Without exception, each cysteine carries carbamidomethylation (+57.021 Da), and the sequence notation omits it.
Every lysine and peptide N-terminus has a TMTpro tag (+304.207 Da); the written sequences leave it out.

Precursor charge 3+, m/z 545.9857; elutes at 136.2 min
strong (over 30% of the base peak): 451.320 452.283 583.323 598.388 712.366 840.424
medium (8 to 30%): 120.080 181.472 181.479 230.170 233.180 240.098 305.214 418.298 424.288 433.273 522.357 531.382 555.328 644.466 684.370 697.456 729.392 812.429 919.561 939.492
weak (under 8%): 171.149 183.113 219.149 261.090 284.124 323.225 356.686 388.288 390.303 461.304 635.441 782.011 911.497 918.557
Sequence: FMEQVVFK
Confidence: confident
PTMs: only the fixed ones
Calculated monoisotopic mass: 1634.9351 Da
Mass error: +0.1 ppm
Share of listed intensity explained: 75%
Backbone bonds with an ion: 7 of 7
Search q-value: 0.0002
Interpreted peaks: imm(F) = 120.080; ME internal = 261.090; cleaved tag = 305.214; a1 = 424.288; y1 = 451.320; b1 = 452.283; a2 = 555.328; b2 = 583.323; y2 = 598.388; a3 = 684.370; y3 = 697.456; b3 = 712.366; a4 = 812.429; b4 = 840.424; a5 = 911.497; b5 = 939.492

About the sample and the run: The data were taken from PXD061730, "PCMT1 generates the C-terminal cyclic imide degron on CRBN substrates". Species in the dataset: Homo sapiens and Mus musculus. Recorded for this sample: run type: fraction series; material: hippocampus; tmt channels: wild type and Crbn knockout mice (4 each); fraction: 4. The digest was prepared with trypsin. The instrument was Orbitrap Eclipse, and the fragmentation method was HCD.